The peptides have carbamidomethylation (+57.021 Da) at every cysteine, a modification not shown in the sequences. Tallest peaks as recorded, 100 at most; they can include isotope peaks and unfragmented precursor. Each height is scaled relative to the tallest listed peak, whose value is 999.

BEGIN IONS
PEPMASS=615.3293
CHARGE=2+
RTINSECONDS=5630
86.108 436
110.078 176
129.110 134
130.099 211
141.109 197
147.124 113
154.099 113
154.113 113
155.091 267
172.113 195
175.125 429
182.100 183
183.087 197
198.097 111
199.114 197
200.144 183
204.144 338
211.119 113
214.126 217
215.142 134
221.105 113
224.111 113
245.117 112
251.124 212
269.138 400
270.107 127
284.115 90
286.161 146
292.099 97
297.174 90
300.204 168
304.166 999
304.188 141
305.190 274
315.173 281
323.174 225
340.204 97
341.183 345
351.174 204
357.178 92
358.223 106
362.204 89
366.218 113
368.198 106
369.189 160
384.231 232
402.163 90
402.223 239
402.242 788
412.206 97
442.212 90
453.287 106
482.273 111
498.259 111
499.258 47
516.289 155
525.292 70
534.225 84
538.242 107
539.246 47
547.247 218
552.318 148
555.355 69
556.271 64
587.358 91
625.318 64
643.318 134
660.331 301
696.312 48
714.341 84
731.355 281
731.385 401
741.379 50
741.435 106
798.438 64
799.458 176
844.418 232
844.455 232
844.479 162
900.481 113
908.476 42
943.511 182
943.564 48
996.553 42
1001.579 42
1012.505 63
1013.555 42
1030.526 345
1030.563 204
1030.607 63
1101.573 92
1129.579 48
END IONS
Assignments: 304.166 -> y2, 547.247 -> y4, 660.331 -> y5, 731.355 -> y6, 844.455 -> y7, 943.511 -> y8, 1030.563 -> y9, 1101.573 -> y10, 402.163 -> y3-NH3, 714.341 -> y6-NH3, 357.178 -> y6-H2O++, 270.107 -> b3-NH3, 368.198 -> b4-H2O, 552.318 -> b6-H2O, 908.476 -> b9-H2O
Best hit: QASVLALQDER
ID confidence: 0.99
Mods: none; Matched intensity: 21%; Bond coverage: 8 of 10; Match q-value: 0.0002

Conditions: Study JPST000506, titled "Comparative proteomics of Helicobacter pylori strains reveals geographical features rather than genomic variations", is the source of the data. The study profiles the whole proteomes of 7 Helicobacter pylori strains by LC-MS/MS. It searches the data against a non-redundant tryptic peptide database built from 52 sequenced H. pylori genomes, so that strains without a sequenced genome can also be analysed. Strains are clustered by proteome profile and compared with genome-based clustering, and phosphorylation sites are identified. Conditions of this sample: organism: Helicobacter pylori. The proteins underwent trypsin digestion.